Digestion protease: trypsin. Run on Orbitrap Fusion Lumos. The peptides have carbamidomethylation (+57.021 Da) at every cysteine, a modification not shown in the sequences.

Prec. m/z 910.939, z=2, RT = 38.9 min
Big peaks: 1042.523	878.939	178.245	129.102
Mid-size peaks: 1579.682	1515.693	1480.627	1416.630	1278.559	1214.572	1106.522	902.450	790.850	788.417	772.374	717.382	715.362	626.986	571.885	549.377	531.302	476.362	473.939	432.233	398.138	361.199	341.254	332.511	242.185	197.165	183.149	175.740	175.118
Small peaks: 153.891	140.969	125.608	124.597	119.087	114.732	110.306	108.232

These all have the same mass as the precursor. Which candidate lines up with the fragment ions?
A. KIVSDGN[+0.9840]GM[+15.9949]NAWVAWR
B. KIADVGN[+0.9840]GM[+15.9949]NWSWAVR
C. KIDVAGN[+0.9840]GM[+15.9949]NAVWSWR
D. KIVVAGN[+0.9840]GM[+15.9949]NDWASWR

Candidate A, KIVSDGN[+0.9840]GM[+15.9949]NAWVAWR. A count of matched b and y ions gives 15 for A, 4 for B, 4 for C and 6 for D.

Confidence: high
Annotated peaks: 1042.523 -> y9-CH4SO | 878.939 -> p-CH4SO(2+) | 1515.693 -> y14-CH4SO | 1416.630 -> y13-CH4SO | 1214.572 -> y11-CH4SO | 341.254 -> b3 | 531.302 -> y4 | 1106.522 -> y9 | 1480.627 -> y13 | 715.362 -> b7 | 1579.682 -> y14 | 432.233 -> y3 | 1278.559 -> y11 | 788.417 -> y6 | 175.118 -> y1 | 361.199 -> y2 | 772.374 -> b8 | 242.185 -> b2 | 717.382 -> y5 | 902.450 -> y7